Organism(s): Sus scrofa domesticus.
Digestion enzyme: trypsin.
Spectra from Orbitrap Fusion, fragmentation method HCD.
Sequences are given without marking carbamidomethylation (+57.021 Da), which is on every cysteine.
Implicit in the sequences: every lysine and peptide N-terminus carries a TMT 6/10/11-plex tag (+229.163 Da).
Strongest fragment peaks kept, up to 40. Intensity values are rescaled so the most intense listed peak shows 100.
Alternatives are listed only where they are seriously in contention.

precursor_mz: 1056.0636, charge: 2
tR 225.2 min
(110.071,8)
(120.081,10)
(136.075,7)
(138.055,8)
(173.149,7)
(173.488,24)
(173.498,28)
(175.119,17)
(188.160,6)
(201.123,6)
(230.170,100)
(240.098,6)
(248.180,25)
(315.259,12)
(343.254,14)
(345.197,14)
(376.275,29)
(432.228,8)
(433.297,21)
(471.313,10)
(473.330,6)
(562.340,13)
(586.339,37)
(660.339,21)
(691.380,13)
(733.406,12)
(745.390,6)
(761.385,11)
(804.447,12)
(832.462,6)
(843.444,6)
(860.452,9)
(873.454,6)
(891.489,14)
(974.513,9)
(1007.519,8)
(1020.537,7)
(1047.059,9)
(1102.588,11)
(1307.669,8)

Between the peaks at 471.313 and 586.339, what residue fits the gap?
Gap: 115.026 | Match: aspartate (D) | Residue mass: 115.027

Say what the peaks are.
y1 +K: 376.28
y2 +G: 433.30
y3 +E: 562.34
y4 +E: 691.38
y7 +ESL: 1020.54
b1 +L: 343.25
b2 +Q: 471.31
b3 +D: 586.34
b4 +F: 733.41
b5 +A: 804.45
b10: 1307.67
y8-NH3: 1102.59
b7-H2O: 974.51
a1: 315.26
precursor-H2O++: 1047.06
internal-TV: 201.12
imm F: 120.08
intact tag: 230.17

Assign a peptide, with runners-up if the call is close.
LQDFASTVESLEEGK (0.99)
Likely also present: DSLDTVFPSSGPEFILR, charge 2, m/z 1055.05; its peaks: y1 175.12, b2 432.23, b4 660.34, b5 761.39, b6 860.45, b7 1007.52